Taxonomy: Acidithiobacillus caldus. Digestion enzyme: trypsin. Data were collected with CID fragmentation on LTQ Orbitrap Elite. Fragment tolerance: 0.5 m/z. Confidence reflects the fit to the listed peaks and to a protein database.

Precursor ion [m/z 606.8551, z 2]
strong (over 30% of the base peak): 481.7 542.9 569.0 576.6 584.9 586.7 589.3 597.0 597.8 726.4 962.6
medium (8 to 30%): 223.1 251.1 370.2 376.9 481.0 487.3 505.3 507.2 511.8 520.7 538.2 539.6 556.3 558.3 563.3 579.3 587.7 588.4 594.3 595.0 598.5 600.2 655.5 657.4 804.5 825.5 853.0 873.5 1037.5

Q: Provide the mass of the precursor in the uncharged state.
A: (m/z − 1.00728) × 2 = 1211.696 Da.

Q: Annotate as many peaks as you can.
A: {"556.3": "y5", "655.5": "y6 +V", "726.4": "y7 +A", "962.6": "y9 +HV", "481.7": "y9^2", "251.1": "b2 +HI", "487.3": "b4 +HV", "558.3": "b5 +A", "657.4": "b6 +V", "223.1": "a2", "370.2": "b3-H2O or y3-H2O", "538.2": "y10^2 or y5-H2O", "825.5": "y8 or b8", "597.8": "prec-H2O^2"}

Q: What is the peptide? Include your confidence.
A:
1. HIHVAVPANVR (very strong, 99%)

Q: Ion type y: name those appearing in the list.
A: y5, y6, y7 and y9.